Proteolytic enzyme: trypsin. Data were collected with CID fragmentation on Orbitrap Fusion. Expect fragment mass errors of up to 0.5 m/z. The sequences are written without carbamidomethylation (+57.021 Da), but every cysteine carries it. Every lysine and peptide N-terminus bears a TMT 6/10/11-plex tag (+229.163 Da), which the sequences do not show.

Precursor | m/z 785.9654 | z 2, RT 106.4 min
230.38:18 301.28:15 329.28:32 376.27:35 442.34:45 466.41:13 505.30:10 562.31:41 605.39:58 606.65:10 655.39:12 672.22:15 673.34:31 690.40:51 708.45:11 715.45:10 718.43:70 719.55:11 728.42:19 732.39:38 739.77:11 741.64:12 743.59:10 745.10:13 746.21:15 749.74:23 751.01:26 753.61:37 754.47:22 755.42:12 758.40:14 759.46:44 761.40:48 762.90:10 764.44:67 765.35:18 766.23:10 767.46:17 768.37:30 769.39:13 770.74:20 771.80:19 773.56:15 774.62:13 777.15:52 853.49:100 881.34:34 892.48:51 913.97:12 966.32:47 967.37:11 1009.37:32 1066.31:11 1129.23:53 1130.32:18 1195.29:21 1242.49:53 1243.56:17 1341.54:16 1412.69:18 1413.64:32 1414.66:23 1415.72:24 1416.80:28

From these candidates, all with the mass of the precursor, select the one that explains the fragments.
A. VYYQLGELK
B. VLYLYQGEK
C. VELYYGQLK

B.

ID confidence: 99%
Annotated peaks:
301.28: a1
329.28: b1
376.27: y1
442.34: b2
505.30: y2
562.31: y3
605.39: b3
690.40: y4
718.43: b4
719.55: b4 isotope
777.15: precursor-H2O²⁺
853.49: y5
881.34: b5
966.32: y6
967.37: y6 isotope
1009.37: b6
1242.49: y8
1243.56: y8 isotope